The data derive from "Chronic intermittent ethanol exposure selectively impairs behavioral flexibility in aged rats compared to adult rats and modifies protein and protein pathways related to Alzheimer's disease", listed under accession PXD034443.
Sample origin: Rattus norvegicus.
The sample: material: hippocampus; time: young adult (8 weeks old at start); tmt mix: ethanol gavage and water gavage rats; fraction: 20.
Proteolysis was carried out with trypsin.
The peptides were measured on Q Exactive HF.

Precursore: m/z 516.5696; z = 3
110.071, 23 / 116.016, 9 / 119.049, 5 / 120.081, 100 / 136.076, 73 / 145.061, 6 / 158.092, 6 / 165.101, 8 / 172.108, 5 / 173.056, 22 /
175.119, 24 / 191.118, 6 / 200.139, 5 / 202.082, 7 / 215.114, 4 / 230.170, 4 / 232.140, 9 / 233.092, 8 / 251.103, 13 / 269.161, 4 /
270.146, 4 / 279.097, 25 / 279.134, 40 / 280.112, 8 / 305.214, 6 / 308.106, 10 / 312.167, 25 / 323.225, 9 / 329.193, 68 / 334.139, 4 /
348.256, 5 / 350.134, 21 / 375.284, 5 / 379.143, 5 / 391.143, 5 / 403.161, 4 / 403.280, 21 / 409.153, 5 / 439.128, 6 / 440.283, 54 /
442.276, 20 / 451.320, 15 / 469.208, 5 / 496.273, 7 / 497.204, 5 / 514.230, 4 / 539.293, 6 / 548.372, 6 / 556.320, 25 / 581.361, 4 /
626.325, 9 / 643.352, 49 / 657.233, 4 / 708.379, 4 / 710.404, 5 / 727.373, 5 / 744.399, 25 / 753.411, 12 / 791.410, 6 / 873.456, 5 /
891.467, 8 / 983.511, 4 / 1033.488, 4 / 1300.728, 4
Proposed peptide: YDAFC(cam)FTSNLPGR - 0.99
PTMs: carbamidomethylation on C5; Elemental formula: C69H98N18O21S; Calculated monoisotopic mass: 1546.6875 Da; Mass error: -0.3 ppm; Backbone bonds with an ion: 11 of 12; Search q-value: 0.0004; Protein's organism: Rattus norvegicus; Observed mass: 1546.687 Da; Residues the ladder does not order: Y1-D2
Interpreted peaks: 120.08 (Imm-F), 136.08 (Imm-Y), 158.09 (y(1)-17), 165.10 (y(3)^2+), 175.12 (y(1)), 202.08 (internal-SN), 215.11 (y(2)-17), 232.14 (y(2)), 251.10 (a(2)), 279.10 (b(2)), 280.11 (internal-FC(cam)-28), 308.11 (internal-FC(cam)), 312.17 (y(3)-17), 329.19 (y(3)), 334.14 (internal-DAF), 350.13 (b(3)), 379.14 (internal-AFC(cam)), 391.14 (internal-C(cam)FT-18), 409.15 (internal-C(cam)FT), 442.28 (y(4)), 469.21 (a(4)), 497.20 (b(4)), 539.29 (y(5)-17), 556.32 (y(5)), 626.33 (y(6)-17), 643.35 (y(6)), 657.23 (b(5)), 727.37 (y(7)-17), 744.40 (y(7)), 873.46 (y(8)-18), 891.47 (y(8)), 1033.49 (y(9)-18)